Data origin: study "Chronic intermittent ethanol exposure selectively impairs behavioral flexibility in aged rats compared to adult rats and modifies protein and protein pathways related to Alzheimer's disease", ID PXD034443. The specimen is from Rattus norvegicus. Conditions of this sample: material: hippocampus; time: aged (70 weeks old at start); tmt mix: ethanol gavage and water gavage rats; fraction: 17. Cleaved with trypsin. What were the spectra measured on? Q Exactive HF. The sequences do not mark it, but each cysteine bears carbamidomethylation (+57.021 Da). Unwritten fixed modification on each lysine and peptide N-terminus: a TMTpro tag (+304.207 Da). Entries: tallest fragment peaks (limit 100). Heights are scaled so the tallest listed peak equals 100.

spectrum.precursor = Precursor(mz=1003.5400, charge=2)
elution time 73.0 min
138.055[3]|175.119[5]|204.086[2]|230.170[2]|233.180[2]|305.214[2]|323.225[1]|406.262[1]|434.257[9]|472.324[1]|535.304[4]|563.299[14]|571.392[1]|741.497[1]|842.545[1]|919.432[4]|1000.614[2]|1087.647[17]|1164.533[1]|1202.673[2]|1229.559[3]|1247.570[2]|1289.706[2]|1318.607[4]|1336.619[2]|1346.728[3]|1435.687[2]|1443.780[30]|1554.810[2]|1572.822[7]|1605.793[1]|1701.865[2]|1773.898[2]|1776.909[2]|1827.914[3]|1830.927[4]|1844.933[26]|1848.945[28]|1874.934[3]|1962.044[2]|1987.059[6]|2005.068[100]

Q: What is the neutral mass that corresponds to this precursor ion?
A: The value is 2005.065 Da, the product of (m/z − 1.00728) and 2.

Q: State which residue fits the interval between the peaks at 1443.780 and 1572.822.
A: Difference 129.042, in line with glutamate (E) (residue mass 129.043).

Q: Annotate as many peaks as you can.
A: 1443.780 is y15, 1087.647 is y11, 563.299 is b2, 434.257 is b1, 1572.822 is y16, 175.119 is y1, 1318.607 is b11-H2O, 919.432 is b6, 535.304 is a2, 1346.728 is y14, 1247.570 is b10-H2O, 1202.673 is y12, 1000.614 is y10, 305.214 is intact tag, 1554.810 is y16-H2O, 1336.619 is b11, 1435.687 is b12, 1289.706 is y13, 406.262 is a1, 472.324 is y4, 1164.533 is b9, 741.497 is y7, 571.392 is y5, 842.545 is y8, 1605.793 is b14

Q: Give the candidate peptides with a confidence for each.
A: EEPGSDSGTTAVVALIR
Posterior probability: 99%
Alternative assignments: none found

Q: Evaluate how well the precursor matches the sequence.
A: That is an error of +0.1 ppm, since the calculated m/z is 1003.5399.